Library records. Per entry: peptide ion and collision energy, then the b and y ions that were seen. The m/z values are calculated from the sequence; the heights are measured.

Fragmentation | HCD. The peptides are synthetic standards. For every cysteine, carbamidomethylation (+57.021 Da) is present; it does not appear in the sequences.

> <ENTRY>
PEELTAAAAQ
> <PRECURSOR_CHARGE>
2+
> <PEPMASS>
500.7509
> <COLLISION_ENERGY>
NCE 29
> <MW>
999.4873
* 147.08  100 (y1)
* 218.11  44 (y2)
* 227.10  8 (b2)
* 289.15  6 (y3)
* 356.15  24 (b3)
* 360.19  2 (y4)
* 431.22  1 (y5)
* 469.23  19 (b4)
* 570.28  7 (b5)
* 641.31  17 (b6)
* 712.35  23 (b7)
* 783.39  16 (b8)
* 854.43  3 (b9)

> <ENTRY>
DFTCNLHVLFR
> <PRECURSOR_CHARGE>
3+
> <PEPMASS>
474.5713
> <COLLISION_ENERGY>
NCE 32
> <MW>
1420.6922
* 175.12  33 (y1)
* 263.10  22 (b2)
* 322.19  20 (y2)
* 336.20  30 (y5²⁺)
* 392.75  11 (y6²⁺)
* 435.27  66 (y3)
* 449.77  20 (y7²⁺)
* 529.78  61 (y8²⁺)
* 534.34  86 (y4)
* 580.31  93 (y9²⁺)
* 624.30  3 (b10²⁺)
* 653.84  11 (y10²⁺)
* 671.40  100 (y5)
* 784.48  33 (y6)
* 898.53  56 (y7)
* 1058.56  7 (y8)

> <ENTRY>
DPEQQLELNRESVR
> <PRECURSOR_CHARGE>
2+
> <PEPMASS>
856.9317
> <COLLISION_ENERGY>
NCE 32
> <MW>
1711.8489
* 175.12  4 (y1)
* 213.09  1 (b2)
* 274.19  1 (y2)
* 342.13  1 (b3)
* 361.22  2 (y3)
* 437.25  1 (y7²⁺)
* 470.19  1 (b4)
* 490.26  1 (y4)
* 558.31  1 (y9²⁺)
* 598.25  1 (b5)
* 622.34  1 (y10²⁺)
* 646.36  1 (y5)
* 686.37  5 (y11²⁺)
* 711.33  1 (b6)
* 750.89  1 (y12²⁺)
* 760.41  1 (y6)
* 799.42  100 (y13²⁺)
* 840.37  1 (b7)
* 873.49  1 (y7)
* 1002.53  1 (y8)
* 1115.62  1 (y9)
* 1243.68  1 (y10)
* 1352.64  1 (b11)
* 1439.68  1 (b12)
* 1538.74  1 (b13)

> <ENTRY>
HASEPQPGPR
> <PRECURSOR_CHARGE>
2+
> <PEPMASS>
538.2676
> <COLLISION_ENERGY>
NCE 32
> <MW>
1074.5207
* 175.12  1 (y1)
* 209.10  85 (b2)
* 272.17  1 (y2)
* 296.14  5 (b3)
* 326.18  1 (y6²⁺)
* 329.19  1 (y3)
* 425.18  15 (b4)
* 426.25  9 (y4)
* 554.30  1 (y5)
* 650.29  6 (b6)
* 651.36  53 (y6)
* 747.34  1 (b7)
* 780.40  11 (y7)
* 804.36  1 (b8)
* 867.43  100 (y8)
* 938.47  62 (y9)

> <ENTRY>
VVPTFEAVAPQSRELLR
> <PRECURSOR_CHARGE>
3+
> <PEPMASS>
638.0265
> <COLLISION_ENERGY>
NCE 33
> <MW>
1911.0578
* 175.12  13 (y1)
* 199.14  10 (b2)
* 499.79  9 (y8²⁺)
* 535.31  20 (y9²⁺)
* 584.84  29 (y10²⁺)
* 620.36  57 (y11²⁺)
* 684.88  51 (y12²⁺)
* 758.42  89 (y13²⁺)
* 808.94  62 (y14²⁺)
* 843.46  5 (b8)
* 857.47  100 (y15²⁺)